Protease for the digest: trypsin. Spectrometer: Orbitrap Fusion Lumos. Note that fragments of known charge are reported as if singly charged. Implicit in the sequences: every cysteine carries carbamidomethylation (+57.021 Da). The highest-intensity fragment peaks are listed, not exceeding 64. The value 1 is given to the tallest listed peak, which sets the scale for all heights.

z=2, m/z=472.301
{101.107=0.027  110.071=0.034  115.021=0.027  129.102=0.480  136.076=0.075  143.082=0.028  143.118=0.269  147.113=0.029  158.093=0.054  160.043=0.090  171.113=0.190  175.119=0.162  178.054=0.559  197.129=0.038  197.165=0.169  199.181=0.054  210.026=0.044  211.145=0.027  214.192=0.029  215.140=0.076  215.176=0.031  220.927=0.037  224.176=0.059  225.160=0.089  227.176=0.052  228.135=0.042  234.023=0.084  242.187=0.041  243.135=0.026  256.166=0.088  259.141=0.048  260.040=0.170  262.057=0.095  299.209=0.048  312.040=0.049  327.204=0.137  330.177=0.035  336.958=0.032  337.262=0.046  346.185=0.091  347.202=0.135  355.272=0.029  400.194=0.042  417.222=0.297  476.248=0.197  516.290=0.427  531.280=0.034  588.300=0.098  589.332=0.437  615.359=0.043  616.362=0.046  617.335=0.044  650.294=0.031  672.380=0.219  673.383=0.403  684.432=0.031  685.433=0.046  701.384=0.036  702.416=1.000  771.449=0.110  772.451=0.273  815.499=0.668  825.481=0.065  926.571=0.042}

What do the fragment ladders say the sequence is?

With m/z 472.301 and charge 2+, the precursor has a neutral mass of 942.587 Da.

For the y series, read from the C-terminus and start from water plus a proton (19.018):
y1 175.119: +156.101 = R
y3 347.202: +172.083 = a gap that may be A + T (this step gives no order)
y4 476.248: +129.046 = E
y5 589.332: +113.084 = L/I
y6 702.416: +113.084 = L/I
y7 815.499: +113.083 = L/I
From the final y ion to the whole peptide (MH+): 128.10 = K

We read the b series from the N-terminus, starting from a proton (1.007):
b2 242.187: +241.180 = a gap that may be K + L/I (this step gives no order)
b3 355.272: +113.085 = L/I

Reading, N- to C-terminus: KLLLE(172.083 Da)R (unresolved stretches are given as masses). L = Leu or Ile.

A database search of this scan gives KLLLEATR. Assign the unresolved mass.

172.083: AT, 172.085 by calculation
Its calculated mass is 942.586 Da, and the precursor gives 942.587.

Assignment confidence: 99%
Labelled peaks: 175.119 [y1+] | 347.202 [y3+] | 476.248 [y4+] | 589.332 [y5+] | 702.416 [y6+] | 815.499 [y7+] | 242.187 [b2+] | 355.272 [b3+] | 158.093 [y1-NH3+] | 259.141 [y2-NH3+] | 330.177 [y3-NH3+] | 224.176 [b2-H2O+] | 225.160 [b2-NH3+] | 337.262 [b3-H2O+] | 101.107 [a1+] | 214.192 [a2+]